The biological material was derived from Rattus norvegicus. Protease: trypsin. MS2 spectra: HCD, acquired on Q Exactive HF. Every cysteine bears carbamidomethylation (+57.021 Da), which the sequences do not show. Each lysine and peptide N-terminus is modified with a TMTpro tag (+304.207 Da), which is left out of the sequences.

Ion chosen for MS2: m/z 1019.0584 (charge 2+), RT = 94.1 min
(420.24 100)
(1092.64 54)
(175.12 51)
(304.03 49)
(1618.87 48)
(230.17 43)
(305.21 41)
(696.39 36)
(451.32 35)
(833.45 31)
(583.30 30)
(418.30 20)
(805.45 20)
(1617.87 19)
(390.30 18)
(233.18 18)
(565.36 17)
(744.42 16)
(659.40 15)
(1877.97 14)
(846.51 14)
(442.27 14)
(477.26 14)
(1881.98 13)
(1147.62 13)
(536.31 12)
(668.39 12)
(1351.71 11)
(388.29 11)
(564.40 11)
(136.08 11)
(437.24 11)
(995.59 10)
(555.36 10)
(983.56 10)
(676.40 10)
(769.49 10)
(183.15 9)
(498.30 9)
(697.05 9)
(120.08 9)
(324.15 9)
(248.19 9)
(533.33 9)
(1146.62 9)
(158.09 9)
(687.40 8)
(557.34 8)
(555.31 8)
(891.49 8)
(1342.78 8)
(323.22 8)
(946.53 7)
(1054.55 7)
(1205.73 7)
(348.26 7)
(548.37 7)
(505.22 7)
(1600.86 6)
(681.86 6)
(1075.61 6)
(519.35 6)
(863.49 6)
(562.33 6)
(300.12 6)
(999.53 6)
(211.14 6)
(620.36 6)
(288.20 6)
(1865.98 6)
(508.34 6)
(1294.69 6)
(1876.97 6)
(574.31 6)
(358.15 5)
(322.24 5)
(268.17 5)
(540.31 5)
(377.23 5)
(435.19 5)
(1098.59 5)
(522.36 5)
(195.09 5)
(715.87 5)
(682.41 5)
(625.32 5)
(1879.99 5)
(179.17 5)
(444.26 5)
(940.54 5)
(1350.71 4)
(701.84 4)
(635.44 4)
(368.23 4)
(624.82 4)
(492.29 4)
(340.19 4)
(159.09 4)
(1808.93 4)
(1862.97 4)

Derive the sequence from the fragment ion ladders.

For the precursor at m/z 1019.0584 in charge state 2+, the neutral mass is 2036.102 Da.

y ions in order from the C-terminus, measured from water plus a proton (19.018):
y1 175.12: +156.10 = R
y2 288.20: +113.08 = L/I
y? 676.40: +388.20 = residues left unassigned
y? 846.51: +170.11 = a gap, perhaps A + V, or G + L/I
y? 983.56: +137.05 = H
y? 1146.62: +163.06 = Y
y? 1350.71: +204.09 = a gap, perhaps F + G
y? 1617.87: +267.16 = residues left unassigned
Last y ion to whole peptide (MH+): 419.24 = D with the terminal +304.21

b series read N-terminus first; origin at a proton (1.007):
b1 420.24: +419.23 = D with the terminal +304.21
b2 477.26: +57.02 = G
b3 574.31: +97.05 = P
b4 687.40: +113.09 = L/I
b5 744.42: +57.02 = G
b6 891.49: +147.07 = F
b7 1054.55: +163.06 = Y

That gives DGPLGFYH(170.11 Da)(388.20 Da)LR; these steps do not settle the rest. I and L are not distinguished.

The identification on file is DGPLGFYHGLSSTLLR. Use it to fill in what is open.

- GL: calculated 170.106, observed 170.11
- SSTL: calculated 388.196, observed 388.20
The peptide's calculated mass is 2036.102 Da.

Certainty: 99%
Fragment ions:
175.12	y1
288.20	y2
676.40	y6
846.51	y8
983.56	y9
492.29	y9^2
1146.62	y10
1350.71	y12
1617.87	y15
420.24	b1
477.26	b2
574.31	b3
687.40	b4
744.42	b5
891.49	b6
1054.55	b7
624.82	b9^2
158.09	y1-17
1600.86	y15-17
715.87	b11-18^2
659.40	a4
863.49	a6
268.17	GPL internal
358.15	YHG internal
505.22	GFYH internal
120.08	imm F
136.08	imm Y
305.21	whole tag
625.32	b9^2 13C